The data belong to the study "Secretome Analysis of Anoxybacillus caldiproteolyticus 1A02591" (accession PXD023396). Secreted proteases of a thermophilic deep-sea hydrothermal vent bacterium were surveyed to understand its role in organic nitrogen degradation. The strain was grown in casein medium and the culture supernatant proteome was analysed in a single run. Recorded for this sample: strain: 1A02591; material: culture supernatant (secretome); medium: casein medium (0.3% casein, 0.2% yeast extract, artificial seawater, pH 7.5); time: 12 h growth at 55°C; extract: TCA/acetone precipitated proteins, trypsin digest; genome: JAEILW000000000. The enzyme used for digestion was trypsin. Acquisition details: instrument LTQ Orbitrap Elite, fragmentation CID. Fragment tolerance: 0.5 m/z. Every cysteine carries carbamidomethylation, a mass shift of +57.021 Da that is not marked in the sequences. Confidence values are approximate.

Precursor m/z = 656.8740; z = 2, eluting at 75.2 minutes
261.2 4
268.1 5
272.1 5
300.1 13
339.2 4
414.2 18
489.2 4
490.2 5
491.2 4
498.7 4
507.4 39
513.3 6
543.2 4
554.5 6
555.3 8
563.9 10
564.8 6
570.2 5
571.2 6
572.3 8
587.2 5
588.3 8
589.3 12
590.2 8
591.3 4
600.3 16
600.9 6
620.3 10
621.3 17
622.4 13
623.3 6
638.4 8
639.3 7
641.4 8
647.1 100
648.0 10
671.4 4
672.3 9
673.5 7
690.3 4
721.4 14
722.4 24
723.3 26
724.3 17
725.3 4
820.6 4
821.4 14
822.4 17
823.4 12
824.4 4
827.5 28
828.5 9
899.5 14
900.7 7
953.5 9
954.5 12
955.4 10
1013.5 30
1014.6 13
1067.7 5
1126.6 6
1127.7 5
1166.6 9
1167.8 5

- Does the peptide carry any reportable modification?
  Modifications to report: none.

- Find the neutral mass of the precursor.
  A neutral mass of 1311.733 Da follows from (m/z − 1.00728) × 2.

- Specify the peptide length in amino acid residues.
  A total of 11 residues.

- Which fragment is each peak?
  y4 at 414.2 | y5 +V at 513.3 | y6 +K at 641.4 | y8 +GE at 827.5 | y9 +W at 1013.5 | y9(2+) at 507.4 | y10(2+) +W at 600.3 | b2 +IW at 300.1 | b4 +WG at 543.2 | b5 +E at 672.3 | b7 +KV at 899.5 | b10 +PAV at 1166.6 | a2 at 272.1 | y8 13C at 828.5 | b7 13C at 900.7 | y9 13C at 1014.6 | b10 13C at 1167.8

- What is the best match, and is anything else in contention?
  {"IWWGEKVPAVK": "near certain, 99%"}

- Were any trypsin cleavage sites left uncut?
  missed=1; after K6.

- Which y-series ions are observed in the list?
  y4, y5, y6, y8, y9 and y10.

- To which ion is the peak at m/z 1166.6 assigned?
  mz=1166.6; ion=b10; description=the first 10 residues (IWWGEKVPAV), charge 1+